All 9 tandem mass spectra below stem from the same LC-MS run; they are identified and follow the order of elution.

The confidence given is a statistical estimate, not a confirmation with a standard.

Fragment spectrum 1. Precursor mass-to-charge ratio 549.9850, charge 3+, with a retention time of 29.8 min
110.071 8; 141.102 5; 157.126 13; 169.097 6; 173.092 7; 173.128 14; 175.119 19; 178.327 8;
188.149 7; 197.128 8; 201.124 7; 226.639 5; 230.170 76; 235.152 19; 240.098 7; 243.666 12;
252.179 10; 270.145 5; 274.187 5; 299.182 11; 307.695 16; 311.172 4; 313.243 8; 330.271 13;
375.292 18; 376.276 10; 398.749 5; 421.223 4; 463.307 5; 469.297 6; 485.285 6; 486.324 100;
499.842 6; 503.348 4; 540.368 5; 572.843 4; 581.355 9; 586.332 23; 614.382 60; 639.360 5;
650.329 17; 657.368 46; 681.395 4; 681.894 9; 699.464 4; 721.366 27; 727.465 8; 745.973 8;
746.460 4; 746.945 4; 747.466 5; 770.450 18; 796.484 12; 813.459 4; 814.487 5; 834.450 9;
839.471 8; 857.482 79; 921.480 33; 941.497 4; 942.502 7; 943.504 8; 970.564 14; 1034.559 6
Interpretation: K(+229.16)QQISLATQM(+15.99)VR, 98%
Mass error: -0.5 ppm
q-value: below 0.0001
Residues the ladder does not order: K1-Q2, T8-Q9
Annotation:
173.092,internal-AT
173.128,internal-IS-CO
175.119,y1
201.124,internal-IS
230.170,whole tag
235.152,b2-NH3++
243.666,b2++
274.187,y2
299.182,b3-NH3++
307.695,b3++
330.271,a1
398.749,b5-H2O++
421.223,y3
469.297,b2-NH3
485.285,y4-CH4SO
486.324,b2
586.332,y5-CH4SO
614.382,b3
650.329,y5
657.368,y6-CH4SO
721.366,y6
727.465,b4
770.450,y7-CH4SO
796.484,b5-H2O
834.450,y7
857.482,y8-CH4SO
921.480,y8
970.564,y9-CH4SO
1034.559,y9

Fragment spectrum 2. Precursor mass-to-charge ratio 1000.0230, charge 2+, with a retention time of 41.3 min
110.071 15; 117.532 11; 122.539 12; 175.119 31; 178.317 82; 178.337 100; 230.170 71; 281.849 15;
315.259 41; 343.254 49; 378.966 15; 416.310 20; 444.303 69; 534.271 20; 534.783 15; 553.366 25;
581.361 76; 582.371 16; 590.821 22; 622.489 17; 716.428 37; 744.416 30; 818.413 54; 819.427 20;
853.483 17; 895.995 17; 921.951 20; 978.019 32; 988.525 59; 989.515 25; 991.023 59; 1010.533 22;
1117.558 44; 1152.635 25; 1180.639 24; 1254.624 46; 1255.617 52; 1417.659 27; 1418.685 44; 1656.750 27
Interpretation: (+229.16)-LTHYHEGLPTTWGTR picked at isotope +1, 99%
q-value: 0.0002
Residues the ladder does not order: P9-T14
Annotation:
110.071,imm. H
175.119,y1
230.170,whole tag
315.259,a1
343.254,b1
416.310,a2
444.303,b2
534.271,b7++
553.366,a3
581.361,b3
590.821,b8++
716.428,a4
744.416,b4
818.413,y7
988.525,y9
991.023,precursor-NH3++
1010.533,b6
1117.558,y10
1152.635,a8
1180.639,b8
1254.624,y11
1255.617,y11 isotope
1417.659,y12

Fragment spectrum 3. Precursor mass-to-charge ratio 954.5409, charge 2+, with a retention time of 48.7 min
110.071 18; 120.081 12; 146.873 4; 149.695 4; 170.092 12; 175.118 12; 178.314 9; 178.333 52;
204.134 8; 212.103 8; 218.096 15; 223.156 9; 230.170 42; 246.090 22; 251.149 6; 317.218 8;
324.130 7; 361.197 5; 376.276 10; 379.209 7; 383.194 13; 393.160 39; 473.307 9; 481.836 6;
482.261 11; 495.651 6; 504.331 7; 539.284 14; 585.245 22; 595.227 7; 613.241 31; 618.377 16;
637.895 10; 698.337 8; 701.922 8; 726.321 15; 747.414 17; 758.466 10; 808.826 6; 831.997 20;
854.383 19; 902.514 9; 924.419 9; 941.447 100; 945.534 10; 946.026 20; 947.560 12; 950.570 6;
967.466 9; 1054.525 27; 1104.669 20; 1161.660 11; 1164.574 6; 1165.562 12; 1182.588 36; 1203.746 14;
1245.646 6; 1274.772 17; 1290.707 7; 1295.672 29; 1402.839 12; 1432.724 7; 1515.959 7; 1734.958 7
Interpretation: NMFLQAVK(+229.16)ENQK(+229.16), 99%
Mass error: -1.7 ppm
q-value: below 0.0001
Residues the ladder does not order: N1-M2
Annotation:
120.081,imm. F
218.096,a2
230.170,whole tag
246.090,b2
376.276,y1
393.160,b3
504.331,y2
618.377,y3
637.895,y7++
701.922,y8++
747.414,y4
758.466,y9++
831.997,y10++
945.534,precursor-H2O++
946.026,precursor-NH3++
1104.669,y5
1161.660,b8
1203.746,y6
1274.772,y7
1290.707,b9
1402.839,y8

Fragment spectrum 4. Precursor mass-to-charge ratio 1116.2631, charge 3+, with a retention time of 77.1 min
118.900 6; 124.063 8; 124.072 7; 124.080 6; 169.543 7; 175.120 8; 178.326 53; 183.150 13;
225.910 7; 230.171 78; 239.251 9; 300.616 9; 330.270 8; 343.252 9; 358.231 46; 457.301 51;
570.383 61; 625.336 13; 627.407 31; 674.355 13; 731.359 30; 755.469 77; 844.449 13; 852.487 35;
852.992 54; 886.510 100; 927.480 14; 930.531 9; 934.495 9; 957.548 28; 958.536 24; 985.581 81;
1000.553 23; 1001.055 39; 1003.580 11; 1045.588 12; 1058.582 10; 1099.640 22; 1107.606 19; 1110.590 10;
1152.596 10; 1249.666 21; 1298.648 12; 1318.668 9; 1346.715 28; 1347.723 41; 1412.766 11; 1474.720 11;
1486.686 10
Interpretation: (+229.16)-SQGNDILC(+57.02)LSLPDK(+229.16)PPPQPQQWNVR picked at isotope +1, 85%; alternatively other, 15%
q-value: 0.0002
Residues the ladder does not order: S1-D5, L7-L9, S10-L11, P12-D13, P17-Q18, P19-V24
Annotation:
175.120,y1
230.171,whole tag
625.336,y10++
731.359,b5
844.449,b6
852.487,y12++
852.992,y12++ isotope
927.480,y7
958.536,y14++
1000.553,b14++
1001.055,b14++ isotope
1058.582,y16++
1152.596,y9
1249.666,y10
1346.715,y11
1347.723,y11 isotope
1412.766,b11-H2O

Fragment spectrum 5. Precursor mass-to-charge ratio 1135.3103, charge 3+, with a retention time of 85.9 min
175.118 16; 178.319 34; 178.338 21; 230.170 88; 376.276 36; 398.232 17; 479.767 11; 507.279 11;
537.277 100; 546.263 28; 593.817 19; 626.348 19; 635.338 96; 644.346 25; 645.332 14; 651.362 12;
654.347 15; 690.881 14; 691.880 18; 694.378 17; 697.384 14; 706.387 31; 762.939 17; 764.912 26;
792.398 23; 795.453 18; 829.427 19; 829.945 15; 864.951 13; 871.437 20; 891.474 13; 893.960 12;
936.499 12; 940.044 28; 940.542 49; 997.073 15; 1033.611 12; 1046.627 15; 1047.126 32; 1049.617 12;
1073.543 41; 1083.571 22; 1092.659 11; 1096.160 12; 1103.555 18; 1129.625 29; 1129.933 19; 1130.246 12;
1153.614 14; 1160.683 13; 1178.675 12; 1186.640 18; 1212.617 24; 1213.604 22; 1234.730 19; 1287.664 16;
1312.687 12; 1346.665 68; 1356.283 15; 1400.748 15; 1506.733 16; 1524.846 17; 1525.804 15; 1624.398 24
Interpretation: (+229.16)-GK(+229.16)EFEFSQLPLK(+229.16)VEFLEC(+57.02)SAK(+229.16) picked at isotope +1, 90%
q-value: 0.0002
Residues the ladder does not order: G1-Q8, P10-K12, L16-E17, C18-A20
Annotation:
230.170,whole tag
376.276,y1
694.378,y4
697.384,b8-H2O++
706.387,b8++
936.499,y6
940.044,y12++
940.542,y12++ isotope
1046.627,b12++
1047.126,b12++ isotope
1083.571,y7
1096.160,b13++
1160.683,b14++
1178.675,b6-H2O
1212.617,y8
1524.846,b9

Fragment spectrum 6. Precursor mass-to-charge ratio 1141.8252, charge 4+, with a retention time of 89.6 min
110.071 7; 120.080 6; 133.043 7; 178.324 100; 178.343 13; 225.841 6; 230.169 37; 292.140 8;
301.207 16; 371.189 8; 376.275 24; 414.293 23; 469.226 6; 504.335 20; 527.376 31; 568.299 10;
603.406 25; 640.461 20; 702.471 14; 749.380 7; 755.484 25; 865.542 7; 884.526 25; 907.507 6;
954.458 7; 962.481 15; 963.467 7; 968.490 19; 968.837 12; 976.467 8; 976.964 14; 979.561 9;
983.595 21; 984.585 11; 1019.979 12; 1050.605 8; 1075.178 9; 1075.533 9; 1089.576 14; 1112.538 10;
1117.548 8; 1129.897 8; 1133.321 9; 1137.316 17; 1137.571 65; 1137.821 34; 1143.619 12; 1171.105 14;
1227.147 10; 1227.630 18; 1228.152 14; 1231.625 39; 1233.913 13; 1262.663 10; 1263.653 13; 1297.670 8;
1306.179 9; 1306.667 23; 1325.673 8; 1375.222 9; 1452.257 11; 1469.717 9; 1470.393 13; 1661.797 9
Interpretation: (+229.16)-ALLIDEVC(+57.02)C(+57.02)QNDGPHSALYTMMK(+229.16)DQYANYVVQK(+229.16) picked at isotope +2, 98%
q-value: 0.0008
Residues the ladder does not order: C9-H15, L18-M22, K23-Y26
Annotation:
110.071,imm. H
133.043,imm. C(cam)
230.169,whole tag
292.140,internal-GPH
301.207,b1
376.275,y1
414.293,b2
504.335,y2
527.376,b3
603.406,y3
640.461,b4
702.471,y4
755.484,b5
865.542,y5
884.526,b6
907.507,y11++
976.467,b15++
976.964,b15++ isotope
979.561,y6
983.595,b7
1019.979,b16++
1050.605,y7
1143.619,b8
1227.147,y16++
1262.663,y17++
1297.670,y18-NH3++
1306.179,y18++

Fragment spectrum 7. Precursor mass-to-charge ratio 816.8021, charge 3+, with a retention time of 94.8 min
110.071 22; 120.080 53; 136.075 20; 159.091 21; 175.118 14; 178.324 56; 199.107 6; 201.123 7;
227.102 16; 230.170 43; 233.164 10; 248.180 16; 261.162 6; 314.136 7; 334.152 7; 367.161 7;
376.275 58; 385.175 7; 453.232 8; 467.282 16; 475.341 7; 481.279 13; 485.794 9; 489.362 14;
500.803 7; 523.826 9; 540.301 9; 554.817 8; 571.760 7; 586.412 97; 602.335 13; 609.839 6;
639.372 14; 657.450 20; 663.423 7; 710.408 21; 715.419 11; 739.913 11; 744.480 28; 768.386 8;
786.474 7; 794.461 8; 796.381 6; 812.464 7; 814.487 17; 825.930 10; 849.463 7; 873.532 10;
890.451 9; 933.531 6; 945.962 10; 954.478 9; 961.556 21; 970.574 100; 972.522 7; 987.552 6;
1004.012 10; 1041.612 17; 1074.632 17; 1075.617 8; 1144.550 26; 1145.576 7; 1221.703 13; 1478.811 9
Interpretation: K(+229.16)EDLVFIFWAPESAPLK(+229.16), 90%; alternatively (+229.16)-KEDLVFIFWAPESAPLK(+229.16), 5%
The site of the modification is ambiguous.
Mass error: -1.0 ppm
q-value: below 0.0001
Residues the ladder does not order: K1-D3
Annotation under the best match:
120.080,imm. F
159.091,imm. W
199.107,internal-PE-CO
227.102,internal-PE
230.170,whole tag
233.164,internal-FI-CO
261.162,internal-FI
314.136,internal-PES
334.152,internal-FW
376.275,y1
481.279,b6++
485.794,y7++
489.362,y2
586.412,y3
602.335,b3
657.450,y4
715.419,b4
739.913,b10++
744.480,y5
814.487,b5
873.532,y6
961.556,b6
970.574,y7
1041.612,y8
1074.632,b7
1221.703,b8
1478.811,b10

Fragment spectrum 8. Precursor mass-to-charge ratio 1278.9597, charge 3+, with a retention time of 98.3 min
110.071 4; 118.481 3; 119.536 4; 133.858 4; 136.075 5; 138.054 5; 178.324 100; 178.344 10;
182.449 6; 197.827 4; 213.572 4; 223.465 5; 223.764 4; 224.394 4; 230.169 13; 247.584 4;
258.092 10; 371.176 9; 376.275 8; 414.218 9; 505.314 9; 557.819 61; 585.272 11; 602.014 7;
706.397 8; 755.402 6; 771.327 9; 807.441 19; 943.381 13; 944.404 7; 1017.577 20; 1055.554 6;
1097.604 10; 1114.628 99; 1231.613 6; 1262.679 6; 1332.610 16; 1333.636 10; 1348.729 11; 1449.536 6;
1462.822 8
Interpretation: YLHLLDGNENYPC(+57.02)LVDADGDVISFPPITNSEK(+229.16), 90%
Mass error: -2.3 ppm
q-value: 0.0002
Residues the ladder does not order: Y1-H3, L4-D6, G7-N10, P12-I22, S23-F24, P26-I27, N29-S30
Annotation:
110.071,imm. H
136.075,imm. Y
230.169,whole tag
258.092,internal-PC(+57.02)
371.176,internal-PC(+57.02)L
376.275,y1
414.218,b3
505.314,y2
557.819,y8++
585.272,b10++
706.397,y4
755.402,b6
807.441,y5
1017.577,y7
1097.604,y8-NH3
1114.628,y8
1332.610,b11
1348.729,y10

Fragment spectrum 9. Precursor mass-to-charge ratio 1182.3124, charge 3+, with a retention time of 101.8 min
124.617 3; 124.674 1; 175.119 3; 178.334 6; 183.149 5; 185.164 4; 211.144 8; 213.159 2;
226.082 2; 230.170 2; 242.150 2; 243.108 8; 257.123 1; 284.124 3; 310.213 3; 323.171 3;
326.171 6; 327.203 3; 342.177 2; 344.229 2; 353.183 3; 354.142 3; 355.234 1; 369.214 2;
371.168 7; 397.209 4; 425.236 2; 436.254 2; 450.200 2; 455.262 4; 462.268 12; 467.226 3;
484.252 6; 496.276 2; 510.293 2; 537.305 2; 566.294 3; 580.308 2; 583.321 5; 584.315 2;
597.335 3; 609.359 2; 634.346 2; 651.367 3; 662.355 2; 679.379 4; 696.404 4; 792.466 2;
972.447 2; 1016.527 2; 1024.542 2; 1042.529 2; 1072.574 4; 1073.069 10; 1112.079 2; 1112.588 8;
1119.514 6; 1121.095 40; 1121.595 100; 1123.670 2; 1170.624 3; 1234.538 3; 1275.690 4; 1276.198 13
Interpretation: LVNQQLLADPLVPPQLTIK(+229.16)DFYMTDSISR, 99%
Mass error: -1.7 ppm
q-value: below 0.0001
Residues the ladder does not order: L1-V2, L7-D9, P10-L11, P14-K19, Y22-D25, S26-S28
Annotation:
175.119,y1
185.164,a2
213.159,b2
230.170,whole tag
284.124,internal-ADP
310.213,internal-PLV
323.171,internal-PPQ
326.171,internal-DPL
327.203,b3
342.177,internal-VNQ
355.234,internal-QLL
371.168,internal-NQQ
397.209,internal-LADP
436.254,internal-PPQL
455.262,b4
462.268,y4
484.252,internal-NQQL
537.305,internal-PPQLT
566.294,b5-NH3
583.321,b5
679.379,b6-NH3
696.404,b6
792.466,b7-NH3
972.447,y8
1072.574,y16++
1073.069,y16++ isotope
1112.079,y17-H2O++
1112.588,y17-NH3++
1119.514,y9
1121.095,y17++
1121.595,y17++ isotope
1170.624,y18++
1234.538,y10
1275.690,y20++

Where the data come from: This one is from Homo sapiens. Proteolytic enzyme: trypsin. Setup: Orbitrap Fusion Lumos, HCD.